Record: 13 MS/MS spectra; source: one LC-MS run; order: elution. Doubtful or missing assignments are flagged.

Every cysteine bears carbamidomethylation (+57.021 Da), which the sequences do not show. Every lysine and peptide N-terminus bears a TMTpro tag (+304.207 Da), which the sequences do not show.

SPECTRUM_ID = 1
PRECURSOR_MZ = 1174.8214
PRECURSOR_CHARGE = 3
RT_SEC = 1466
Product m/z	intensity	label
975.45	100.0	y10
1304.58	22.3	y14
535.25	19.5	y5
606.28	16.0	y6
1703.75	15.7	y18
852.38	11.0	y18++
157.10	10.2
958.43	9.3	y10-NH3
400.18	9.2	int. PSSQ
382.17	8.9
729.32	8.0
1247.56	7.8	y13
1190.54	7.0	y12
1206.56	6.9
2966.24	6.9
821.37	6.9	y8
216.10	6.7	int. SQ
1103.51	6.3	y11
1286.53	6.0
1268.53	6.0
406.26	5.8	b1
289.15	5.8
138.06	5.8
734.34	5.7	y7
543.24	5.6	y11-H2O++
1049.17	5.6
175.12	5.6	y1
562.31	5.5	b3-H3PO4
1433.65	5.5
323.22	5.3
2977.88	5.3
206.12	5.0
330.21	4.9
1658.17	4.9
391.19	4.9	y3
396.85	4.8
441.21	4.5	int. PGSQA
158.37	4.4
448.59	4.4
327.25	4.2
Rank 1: TSS[Phospho]GSSSSSST[Phospho]PSSQPSSQGGSQPGSQAGSSER - 10% / TS[Phospho]SGSSSSSST[Phospho]PSSQPSSQGGSQPGSQAGSSER - 10% / TSS[Phospho]GSSSSSSTPSS[Phospho]QPSSQGGSQPGSQAGSSER - 5% / TSS[Phospho]GSSSSSSTPS[Phospho]SQPSSQGGSQPGSQAGSSER - 5%

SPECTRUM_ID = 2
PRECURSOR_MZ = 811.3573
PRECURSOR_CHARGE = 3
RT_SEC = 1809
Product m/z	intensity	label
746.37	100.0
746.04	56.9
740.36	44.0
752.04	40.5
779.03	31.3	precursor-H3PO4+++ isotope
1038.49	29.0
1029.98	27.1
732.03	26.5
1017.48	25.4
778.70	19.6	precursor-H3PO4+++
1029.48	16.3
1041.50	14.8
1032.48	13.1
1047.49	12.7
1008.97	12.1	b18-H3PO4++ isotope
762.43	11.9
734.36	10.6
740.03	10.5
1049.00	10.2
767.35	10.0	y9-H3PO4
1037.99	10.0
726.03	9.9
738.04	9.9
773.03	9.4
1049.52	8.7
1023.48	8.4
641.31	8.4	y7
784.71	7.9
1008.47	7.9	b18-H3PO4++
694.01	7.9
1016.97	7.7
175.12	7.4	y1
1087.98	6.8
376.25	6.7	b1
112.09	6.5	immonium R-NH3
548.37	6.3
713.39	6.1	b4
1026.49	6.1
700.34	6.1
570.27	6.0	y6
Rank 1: AYSSFGGGRGS[Phospho]RGS[Phospho]AGGHGSR - 30% / AYS[Phospho]SFGGGRGSRGS[Phospho]AGGHGSR - 15% / AYSS[Phospho]FGGGRGSRGS[Phospho]AGGHGSR - 10% / AYS[Phospho]SFGGGRGS[Phospho]RGSAGGHGSR - 5%

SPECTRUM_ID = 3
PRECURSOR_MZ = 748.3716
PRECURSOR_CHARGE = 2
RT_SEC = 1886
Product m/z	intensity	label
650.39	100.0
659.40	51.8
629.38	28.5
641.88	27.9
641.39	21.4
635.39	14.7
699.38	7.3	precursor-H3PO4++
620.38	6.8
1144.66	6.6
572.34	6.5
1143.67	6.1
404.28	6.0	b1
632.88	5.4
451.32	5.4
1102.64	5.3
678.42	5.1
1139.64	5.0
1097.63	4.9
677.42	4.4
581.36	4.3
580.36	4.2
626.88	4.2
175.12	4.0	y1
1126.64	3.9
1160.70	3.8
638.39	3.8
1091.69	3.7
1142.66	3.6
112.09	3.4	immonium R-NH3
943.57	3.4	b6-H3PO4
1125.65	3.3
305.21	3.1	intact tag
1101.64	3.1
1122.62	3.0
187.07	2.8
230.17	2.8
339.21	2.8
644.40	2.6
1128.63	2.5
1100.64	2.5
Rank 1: VVQRSS[Phospho]LS[Phospho]R - 45% / VVQRS[Phospho]SLS[Phospho]R - 40%

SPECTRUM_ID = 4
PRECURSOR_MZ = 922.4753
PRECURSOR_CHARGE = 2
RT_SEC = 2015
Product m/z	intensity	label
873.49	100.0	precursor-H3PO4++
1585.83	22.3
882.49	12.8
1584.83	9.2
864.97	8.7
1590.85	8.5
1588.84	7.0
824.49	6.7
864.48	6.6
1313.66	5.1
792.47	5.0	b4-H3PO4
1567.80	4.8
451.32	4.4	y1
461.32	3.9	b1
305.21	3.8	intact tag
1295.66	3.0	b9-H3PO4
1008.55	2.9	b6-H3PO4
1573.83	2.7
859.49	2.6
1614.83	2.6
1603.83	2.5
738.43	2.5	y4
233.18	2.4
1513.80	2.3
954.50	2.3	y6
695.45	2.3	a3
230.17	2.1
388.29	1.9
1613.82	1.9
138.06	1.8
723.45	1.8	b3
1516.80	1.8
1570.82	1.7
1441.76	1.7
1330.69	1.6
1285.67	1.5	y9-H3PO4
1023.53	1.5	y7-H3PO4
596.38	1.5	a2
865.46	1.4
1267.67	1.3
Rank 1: RYVS[Phospho]SEGTEK - 98%

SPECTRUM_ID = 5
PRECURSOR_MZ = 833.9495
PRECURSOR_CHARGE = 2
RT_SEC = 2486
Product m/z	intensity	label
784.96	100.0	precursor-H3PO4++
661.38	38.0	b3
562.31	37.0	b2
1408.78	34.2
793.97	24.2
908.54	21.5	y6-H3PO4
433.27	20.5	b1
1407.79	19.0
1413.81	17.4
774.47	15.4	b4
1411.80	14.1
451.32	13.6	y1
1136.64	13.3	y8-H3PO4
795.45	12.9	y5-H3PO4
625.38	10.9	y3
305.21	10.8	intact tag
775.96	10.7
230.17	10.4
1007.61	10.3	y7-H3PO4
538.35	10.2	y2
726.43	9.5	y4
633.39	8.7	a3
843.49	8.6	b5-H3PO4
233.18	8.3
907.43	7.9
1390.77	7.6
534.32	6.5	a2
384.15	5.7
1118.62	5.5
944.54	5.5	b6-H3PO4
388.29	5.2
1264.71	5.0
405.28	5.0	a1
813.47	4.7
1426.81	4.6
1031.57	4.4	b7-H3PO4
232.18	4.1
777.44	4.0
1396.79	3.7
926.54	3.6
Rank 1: QEVIS[Phospho]TSSK - 98%

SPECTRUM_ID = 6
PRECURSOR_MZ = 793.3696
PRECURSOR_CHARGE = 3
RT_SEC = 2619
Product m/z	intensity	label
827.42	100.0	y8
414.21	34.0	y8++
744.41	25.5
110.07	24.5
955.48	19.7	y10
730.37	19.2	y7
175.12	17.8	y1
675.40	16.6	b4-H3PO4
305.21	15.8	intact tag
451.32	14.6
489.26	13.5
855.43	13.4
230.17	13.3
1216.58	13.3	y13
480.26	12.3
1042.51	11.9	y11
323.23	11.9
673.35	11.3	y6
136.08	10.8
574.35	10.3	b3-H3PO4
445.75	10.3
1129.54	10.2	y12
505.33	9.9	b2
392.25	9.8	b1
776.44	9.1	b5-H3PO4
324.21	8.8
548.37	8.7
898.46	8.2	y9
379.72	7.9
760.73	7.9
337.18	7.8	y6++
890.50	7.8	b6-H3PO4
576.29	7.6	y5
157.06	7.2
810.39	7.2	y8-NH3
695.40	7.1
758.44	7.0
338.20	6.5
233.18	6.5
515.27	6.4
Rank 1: SLS[Phospho]TTNSSSSSGAPGPCGLAR - 85% / SLST[Phospho]TNSSSSSGAPGPCGLAR - 15%

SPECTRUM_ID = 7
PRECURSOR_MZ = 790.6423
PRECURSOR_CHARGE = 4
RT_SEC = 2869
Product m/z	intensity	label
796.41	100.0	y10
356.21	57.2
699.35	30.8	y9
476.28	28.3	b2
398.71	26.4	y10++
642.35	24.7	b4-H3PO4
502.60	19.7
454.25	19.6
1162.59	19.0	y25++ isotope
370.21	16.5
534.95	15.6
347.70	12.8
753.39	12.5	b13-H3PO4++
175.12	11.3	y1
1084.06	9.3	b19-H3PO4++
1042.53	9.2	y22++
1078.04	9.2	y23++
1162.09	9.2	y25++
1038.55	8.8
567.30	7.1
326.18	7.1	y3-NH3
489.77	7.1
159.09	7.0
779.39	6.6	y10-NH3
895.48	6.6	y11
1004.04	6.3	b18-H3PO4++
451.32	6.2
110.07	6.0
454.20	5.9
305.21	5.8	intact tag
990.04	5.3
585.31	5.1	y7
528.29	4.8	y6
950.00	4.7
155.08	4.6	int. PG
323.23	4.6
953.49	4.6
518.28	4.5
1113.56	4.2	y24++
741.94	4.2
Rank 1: GNPS[Phospho]PPAAGEGQRPPPPLCVPGGGGGAPAR - 90%

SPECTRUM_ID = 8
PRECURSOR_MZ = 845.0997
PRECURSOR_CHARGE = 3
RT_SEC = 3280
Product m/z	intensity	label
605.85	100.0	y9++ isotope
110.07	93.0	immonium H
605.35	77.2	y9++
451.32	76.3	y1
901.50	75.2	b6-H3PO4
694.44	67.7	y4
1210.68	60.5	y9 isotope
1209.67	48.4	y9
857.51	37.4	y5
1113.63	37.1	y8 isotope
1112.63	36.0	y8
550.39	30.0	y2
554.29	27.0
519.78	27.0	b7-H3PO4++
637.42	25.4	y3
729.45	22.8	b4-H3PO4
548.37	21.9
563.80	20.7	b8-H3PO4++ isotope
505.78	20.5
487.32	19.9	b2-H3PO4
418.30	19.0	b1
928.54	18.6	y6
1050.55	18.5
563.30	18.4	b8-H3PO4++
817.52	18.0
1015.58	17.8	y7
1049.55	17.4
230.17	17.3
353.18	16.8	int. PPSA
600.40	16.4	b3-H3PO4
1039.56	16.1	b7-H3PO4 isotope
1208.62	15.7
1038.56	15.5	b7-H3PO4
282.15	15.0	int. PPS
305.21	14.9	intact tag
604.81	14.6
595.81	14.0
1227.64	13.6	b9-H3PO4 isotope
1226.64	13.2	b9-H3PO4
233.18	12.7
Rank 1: LS[Phospho]LEGDHSTPPSAYGSVK - 99%

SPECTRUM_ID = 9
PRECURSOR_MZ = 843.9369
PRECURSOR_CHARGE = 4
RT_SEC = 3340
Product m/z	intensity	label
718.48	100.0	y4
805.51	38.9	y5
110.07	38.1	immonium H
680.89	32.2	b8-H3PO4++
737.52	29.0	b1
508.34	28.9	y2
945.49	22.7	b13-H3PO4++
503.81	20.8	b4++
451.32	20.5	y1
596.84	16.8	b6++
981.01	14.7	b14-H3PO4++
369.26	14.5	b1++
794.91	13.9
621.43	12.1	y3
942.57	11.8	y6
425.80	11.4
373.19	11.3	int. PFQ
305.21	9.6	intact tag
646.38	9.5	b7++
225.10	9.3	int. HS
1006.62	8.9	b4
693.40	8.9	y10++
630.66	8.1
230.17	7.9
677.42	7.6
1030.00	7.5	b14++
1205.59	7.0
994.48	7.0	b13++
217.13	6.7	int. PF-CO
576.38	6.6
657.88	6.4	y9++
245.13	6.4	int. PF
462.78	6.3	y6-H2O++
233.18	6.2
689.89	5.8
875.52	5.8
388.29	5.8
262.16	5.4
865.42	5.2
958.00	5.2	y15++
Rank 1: KPGDGEVS[Phospho]PSTEDAPFQHSPLGK - 98%

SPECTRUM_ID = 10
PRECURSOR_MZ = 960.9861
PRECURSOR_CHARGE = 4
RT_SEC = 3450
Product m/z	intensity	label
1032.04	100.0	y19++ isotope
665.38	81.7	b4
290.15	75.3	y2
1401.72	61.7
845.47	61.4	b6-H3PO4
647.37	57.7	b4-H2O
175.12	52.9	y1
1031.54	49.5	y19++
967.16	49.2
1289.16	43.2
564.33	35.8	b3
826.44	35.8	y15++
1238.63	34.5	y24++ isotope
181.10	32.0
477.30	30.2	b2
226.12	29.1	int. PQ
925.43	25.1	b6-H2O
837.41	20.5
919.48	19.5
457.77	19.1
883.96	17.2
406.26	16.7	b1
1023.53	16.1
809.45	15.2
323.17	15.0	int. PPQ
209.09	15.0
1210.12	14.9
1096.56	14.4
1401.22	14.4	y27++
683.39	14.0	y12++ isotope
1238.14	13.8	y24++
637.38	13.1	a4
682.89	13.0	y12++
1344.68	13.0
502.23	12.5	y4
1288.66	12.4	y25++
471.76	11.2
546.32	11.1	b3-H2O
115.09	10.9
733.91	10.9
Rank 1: TASTPT[Phospho]PPQTGGGLEPQANGETPQVAVIVRPDDR - 80% / TAST[Phospho]PTPPQTGGGLEPQANGETPQVAVIVRPDDR - 10%

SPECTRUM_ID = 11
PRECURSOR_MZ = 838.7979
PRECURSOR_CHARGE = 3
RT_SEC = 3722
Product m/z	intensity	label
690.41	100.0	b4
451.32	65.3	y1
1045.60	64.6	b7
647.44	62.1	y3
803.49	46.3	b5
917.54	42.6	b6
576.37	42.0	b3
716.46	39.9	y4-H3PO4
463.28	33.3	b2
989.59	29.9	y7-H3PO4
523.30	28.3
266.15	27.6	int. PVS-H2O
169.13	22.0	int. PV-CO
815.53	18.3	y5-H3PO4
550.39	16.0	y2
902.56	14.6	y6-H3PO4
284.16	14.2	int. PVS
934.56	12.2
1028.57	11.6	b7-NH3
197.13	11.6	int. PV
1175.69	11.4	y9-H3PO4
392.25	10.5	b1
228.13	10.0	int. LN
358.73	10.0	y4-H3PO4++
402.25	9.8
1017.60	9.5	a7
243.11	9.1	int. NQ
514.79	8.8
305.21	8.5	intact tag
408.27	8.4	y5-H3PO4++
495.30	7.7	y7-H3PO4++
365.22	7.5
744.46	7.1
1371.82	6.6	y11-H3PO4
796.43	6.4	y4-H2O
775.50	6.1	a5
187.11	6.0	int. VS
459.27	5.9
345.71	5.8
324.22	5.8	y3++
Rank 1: SALNLNQPVSVSSVS[Phospho]PVK - 99%

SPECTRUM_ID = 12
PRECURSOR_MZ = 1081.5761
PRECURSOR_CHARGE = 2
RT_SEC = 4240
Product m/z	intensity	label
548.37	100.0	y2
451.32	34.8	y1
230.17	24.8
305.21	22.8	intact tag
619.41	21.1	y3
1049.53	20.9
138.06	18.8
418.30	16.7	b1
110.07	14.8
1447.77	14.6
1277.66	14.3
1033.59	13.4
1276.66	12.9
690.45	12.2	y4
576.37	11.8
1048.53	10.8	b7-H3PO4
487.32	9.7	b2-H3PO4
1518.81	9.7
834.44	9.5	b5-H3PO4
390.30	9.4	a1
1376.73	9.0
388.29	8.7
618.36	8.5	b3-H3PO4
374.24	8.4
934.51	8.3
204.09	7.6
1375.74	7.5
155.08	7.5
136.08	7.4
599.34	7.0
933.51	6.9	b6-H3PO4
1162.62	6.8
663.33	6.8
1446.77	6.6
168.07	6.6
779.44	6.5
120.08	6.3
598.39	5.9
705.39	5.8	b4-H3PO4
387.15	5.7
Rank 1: IS[Phospho]MSEVDLNVAAPK - 80% / ISMS[Phospho]EVDLNVAAPK - 20%

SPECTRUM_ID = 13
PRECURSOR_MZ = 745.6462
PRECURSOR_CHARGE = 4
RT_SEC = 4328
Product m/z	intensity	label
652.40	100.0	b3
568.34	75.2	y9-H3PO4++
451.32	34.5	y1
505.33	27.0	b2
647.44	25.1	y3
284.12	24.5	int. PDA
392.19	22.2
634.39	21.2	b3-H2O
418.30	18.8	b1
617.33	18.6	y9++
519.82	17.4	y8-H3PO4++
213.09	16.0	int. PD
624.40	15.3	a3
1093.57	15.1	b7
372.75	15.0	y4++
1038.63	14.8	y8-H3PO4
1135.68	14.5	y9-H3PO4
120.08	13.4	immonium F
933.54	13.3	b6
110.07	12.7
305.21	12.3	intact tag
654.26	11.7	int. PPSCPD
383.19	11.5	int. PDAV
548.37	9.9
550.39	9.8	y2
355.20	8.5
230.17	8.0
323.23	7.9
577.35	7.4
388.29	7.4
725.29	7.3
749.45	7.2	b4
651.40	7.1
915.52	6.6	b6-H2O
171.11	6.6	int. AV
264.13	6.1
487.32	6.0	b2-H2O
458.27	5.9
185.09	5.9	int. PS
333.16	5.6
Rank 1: ISFPPSCPDAVVATPPGAS[Phospho]PPVK - 99%

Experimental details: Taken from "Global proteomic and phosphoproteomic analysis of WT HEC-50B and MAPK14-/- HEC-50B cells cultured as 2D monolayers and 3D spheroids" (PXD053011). The specimen is from Homo sapiens. Experimental condition: strain: HEC-50B; material: cells; time: 12 days culture; extract: phosphopeptides (Fe-NTA enrichment); mixed conditions: wild type and MAPK14 knockout, 2D monolayer and 3D spheroid; fraction: 2. Proteins were digested with trypsin. Recorded with HCD fragmentation (instrument: Orbitrap Exploris 480).